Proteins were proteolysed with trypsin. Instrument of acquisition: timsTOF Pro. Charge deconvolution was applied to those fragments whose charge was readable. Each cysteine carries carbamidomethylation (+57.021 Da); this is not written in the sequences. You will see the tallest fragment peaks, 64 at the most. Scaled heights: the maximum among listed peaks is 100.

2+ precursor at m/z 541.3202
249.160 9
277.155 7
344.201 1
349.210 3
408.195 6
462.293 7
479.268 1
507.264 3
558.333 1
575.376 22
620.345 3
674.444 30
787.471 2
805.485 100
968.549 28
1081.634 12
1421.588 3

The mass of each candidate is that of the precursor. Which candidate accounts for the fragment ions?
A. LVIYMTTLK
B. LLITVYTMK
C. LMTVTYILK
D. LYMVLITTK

(D)

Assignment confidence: 0.99
Assignments: 349.210 [y3], 462.293 [y4], 575.376 [y5], 674.444 [y6], 805.485 [y7], 968.549 [y8], 277.155 [b2], 408.195 [b3], 507.264 [b4], 620.345 [b5], 787.471 [y7-H2O], 249.160 [a2], 479.268 [a4], 1081.634 [precursor], 344.201 [int(MVL)]